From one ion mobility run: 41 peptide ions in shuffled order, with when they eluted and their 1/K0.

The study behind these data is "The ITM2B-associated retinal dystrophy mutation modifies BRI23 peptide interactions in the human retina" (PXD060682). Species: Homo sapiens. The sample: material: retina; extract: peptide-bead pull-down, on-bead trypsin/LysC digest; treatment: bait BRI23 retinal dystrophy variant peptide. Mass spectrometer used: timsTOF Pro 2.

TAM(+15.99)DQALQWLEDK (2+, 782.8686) RT 35.2 min; 1/K0 = 1.040
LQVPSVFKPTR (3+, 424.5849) RT 26.7 min; 1/K0 = 0.829
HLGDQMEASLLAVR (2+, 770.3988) RT 31.5 min; 1/K0 = 1.058
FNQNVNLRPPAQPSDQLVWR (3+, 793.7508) RT 31.0 min; 1/K0 = 0.949
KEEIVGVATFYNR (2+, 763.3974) RT 26.2 min; 1/K0 = 1.035
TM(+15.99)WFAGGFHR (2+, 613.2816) RT 24.9 min; 1/K0 = 0.937
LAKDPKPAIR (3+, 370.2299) RT 6.8 min; 1/K0 = 0.760
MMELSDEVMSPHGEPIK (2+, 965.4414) RT 27.8 min; 1/K0 = 1.193
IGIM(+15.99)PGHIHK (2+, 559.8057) RT 10.2 min; 1/K0 = 0.893
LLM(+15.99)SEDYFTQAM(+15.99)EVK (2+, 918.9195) RT 38.2 min; 1/K0 = 1.148
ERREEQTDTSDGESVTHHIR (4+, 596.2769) RT 7.2 min; 1/K0 = 0.860
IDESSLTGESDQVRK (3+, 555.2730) RT 14.1 min; 1/K0 = 0.823
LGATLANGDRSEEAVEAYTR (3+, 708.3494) RT 22.4 min; 1/K0 = 1.002
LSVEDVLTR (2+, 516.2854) RT 30.7 min; 1/K0 = 0.858
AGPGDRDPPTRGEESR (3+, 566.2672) RT 5.8 min; 1/K0 = 0.763
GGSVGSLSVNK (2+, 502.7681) RT 11.5 min; 1/K0 = 0.829
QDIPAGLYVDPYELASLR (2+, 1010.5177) RT 41.8 min; 1/K0 = 1.193
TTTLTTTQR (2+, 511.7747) RT 7.5 min; 1/K0 = 0.833
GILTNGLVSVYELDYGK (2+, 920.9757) RT 41.1 min; 1/K0 = 1.158
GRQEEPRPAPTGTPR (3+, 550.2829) RT 6.6 min; 1/K0 = 0.823
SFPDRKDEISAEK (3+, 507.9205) RT 9.8 min; 1/K0 = 0.789
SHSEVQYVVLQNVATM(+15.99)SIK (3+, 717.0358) RT 36.5 min; 1/K0 = 1.006
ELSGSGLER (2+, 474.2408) RT 10.3 min; 1/K0 = 0.807
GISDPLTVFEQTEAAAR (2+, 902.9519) RT 40.5 min; 1/K0 = 1.119
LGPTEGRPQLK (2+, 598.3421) RT 11.3 min; 1/K0 = 0.937
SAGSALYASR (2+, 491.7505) RT 10.9 min; 1/K0 = 0.835
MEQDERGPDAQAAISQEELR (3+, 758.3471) RT 19.3 min; 1/K0 = 0.924
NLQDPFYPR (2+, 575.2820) RT 26.9 min; 1/K0 = 0.898
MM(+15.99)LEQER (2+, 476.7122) RT 12.4 min; 1/K0 = 0.822
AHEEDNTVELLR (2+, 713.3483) RT 18.2 min; 1/K0 = 0.994
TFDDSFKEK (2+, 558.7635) RT 12.5 min; 1/K0 = 0.908
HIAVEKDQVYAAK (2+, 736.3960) RT 10.0 min; 1/K0 = 1.058
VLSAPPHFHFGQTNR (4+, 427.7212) RT 21.9 min; 1/K0 = 0.810
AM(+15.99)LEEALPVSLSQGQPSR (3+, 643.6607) RT 33.7 min; 1/K0 = 0.923
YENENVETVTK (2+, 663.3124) RT 10.7 min; 1/K0 = 0.955
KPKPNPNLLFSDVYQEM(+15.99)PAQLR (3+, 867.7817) RT 37.4 min; 1/K0 = 0.998
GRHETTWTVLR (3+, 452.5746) RT 15.9 min; 1/K0 = 0.769
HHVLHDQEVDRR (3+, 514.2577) RT 5.0 min; 1/K0 = 0.776
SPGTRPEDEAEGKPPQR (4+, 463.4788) RT 6.7 min; 1/K0 = 0.804
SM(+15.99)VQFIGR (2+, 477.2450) RT 17.3 min; 1/K0 = 0.812
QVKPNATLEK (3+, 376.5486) RT 7.4 min; 1/K0 = 0.752